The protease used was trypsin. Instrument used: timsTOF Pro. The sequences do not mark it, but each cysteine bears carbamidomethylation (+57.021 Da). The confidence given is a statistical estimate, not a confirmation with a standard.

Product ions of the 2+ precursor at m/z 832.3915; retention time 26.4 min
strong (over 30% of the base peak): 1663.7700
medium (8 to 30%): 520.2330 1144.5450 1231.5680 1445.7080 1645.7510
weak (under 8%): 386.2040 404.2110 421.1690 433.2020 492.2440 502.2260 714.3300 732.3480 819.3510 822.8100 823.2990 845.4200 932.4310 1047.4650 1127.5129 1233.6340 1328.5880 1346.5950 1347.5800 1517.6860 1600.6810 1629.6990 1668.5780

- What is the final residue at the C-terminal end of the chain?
  K, that is, lysine.

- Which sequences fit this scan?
  FAVDSPDSLDNVQEK
Certainty: 0.99
Also possible: -

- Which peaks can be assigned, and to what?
  precursor 1663.77 | y(10) 1144.55 | y(11) 1231.57 | b(5) 520.23 | y(12) 1346.60 | y(6) 732.35 | y(3) 404.21 | b(10) 1047.47 | b(4) 433.20 | b(14) 1517.69 | b(9) 932.43 | y(6)-H2O 714.33 | y(12)-H2O 1328.59 | b(5)-H2O 502.23 | y(7) 845.42 | a(5) 492.24 | b(8) 819.35 | y(10)-NH3 1127.51 | y(3)-H2O 386.20

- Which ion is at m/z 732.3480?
  m/z 732.3480 is identified as y(6), representing the last 6 residues (DNVQEK), charge 1+.

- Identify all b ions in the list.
  b4, b5, b8, b9, b10 and b14.

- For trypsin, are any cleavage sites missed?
  No.